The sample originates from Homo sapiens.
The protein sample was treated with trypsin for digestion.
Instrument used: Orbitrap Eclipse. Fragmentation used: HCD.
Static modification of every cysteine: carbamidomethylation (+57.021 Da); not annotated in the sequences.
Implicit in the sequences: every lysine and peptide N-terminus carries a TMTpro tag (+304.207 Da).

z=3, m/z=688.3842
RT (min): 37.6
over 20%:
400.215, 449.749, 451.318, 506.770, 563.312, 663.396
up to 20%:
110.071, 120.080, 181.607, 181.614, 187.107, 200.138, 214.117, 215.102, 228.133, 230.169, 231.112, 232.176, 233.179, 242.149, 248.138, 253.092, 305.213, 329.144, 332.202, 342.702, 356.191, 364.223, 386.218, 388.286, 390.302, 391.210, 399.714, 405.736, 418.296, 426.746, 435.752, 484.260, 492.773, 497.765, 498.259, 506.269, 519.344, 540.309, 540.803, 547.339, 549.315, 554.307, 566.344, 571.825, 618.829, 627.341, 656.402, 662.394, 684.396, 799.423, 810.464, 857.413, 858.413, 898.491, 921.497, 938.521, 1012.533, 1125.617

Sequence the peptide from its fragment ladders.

Charge 3+ and m/z 688.3842 put the neutral mass of the precursor at 2062.131 Da.

Take water plus a proton (19.018) as the start and read the y series from the C-terminus:
y1 451.318: +432.300 = K(+304.21)
y2 566.344: +115.026 = D
y3 663.396: +97.052 = P
y4 810.464: +147.068 = F
y5 938.521: +128.057 = Q
The last y ion falls 1124.62 short of MH+, which corresponds to an unassigned stretch

b series (read from the N-terminus; start 1.007, a proton):
b1 418.296: +417.289 = L/I with the terminal +304.21
b2 547.339: +129.043 = E
b3 684.396: +137.057 = H
b4 799.423: +115.027 = D
b5 898.491: +99.068 = V
b6 1012.533: +114.042 = N
b7 1125.617: +113.084 = L/I

The spectrum is assigned to LEHDVNIQFPDK, calculated mass 2062.134 Da. The steps do not tell L from I, so the letters chosen there are not shown by the ladders.

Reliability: 0.99
Fragment matches:
y1: 451.318
y2: 566.344
y3: 663.396
y3^2: 332.202
y4: 810.464
y4^2: 405.736
y5: 938.521
y10^3: 506.269
b1: 418.296
b2: 547.339
b3: 684.396
b3^2: 342.702
b4: 799.423
b4^2: 400.215
b5: 898.491
b5^2: 449.749
b6: 1012.533
b6^2: 506.770
b7: 1125.617
b7^2: 563.312
b8^2: 627.341
y2-17: 549.315
y5-17: 921.497
b4-18^2: 391.210
b6-18^2: 497.765
b6-17^2: 498.259
b7-18^2: 554.307
b8-17^2: 618.829
a1: 390.302
a2: 519.344
a3: 656.402
internal-DV-28: 187.107
internal-NI-28: 200.138
internal-VN: 214.117
internal-DV: 215.102
internal-NI: 228.133
internal-IQ: 242.149
internal-HD: 253.092
internal-DVN: 329.144
internal-NIQ: 356.191
H immonium: 110.071
F immonium: 120.080
intact tag: 305.213